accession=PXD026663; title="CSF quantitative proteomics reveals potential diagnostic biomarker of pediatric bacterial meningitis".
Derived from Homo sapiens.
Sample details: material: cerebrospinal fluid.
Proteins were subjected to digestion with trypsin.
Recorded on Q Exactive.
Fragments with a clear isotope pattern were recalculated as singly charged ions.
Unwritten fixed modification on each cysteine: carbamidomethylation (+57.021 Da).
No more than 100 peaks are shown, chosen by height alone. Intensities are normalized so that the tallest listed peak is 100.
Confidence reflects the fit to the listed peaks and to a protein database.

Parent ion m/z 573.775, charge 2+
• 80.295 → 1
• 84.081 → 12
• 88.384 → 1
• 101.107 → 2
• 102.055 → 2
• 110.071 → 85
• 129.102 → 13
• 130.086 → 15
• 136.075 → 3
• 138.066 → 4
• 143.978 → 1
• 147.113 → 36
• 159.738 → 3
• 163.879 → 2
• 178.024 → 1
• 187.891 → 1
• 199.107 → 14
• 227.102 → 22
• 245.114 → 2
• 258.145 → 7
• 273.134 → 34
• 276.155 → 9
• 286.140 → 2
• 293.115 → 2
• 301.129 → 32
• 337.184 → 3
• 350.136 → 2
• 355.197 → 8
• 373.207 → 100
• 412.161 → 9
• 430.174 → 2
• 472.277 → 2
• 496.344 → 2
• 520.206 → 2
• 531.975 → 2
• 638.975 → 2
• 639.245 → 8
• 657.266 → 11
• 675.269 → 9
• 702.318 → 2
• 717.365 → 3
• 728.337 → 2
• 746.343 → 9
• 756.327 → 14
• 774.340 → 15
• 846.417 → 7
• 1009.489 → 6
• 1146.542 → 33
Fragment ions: 147.113 -> y1+; 276.155 -> y2+; 373.207 -> y3+; 472.277 -> y4+; 846.417 -> y8+; 1009.489 -> y9+; 301.129 -> b2+; 430.174 -> b3+; 675.269 -> b6+; 774.340 -> b7+; 129.102 -> y1-H2O+; 130.086 -> y1-NH3+; 258.145 -> y2-H2O+; 355.197 -> y3-H2O+; 412.161 -> b3-H2O+; 657.266 -> b6-H2O+; 756.327 -> b7-H2O+; 273.134 -> a2+; 746.343 -> a7+; 1146.542 -> prec+; 199.107 -> internal PE-CO; 227.102 -> internal PE; 293.115 -> internal YE; 350.136 -> internal YEG; 84.081 -> imm K-NH3; 101.107 -> imm K; 102.055 -> imm E; 110.071 -> imm H; 136.075 -> imm Y
Proposed sequence: HYEGSTVPEK (confidence 99%)
Intensity explained: 92% | Protein match: Haptoglobin (HP, P00738) | Location: 312-321 | Protein's organism: Homo sapiens | Precursor neutral mass: 1145.535 Da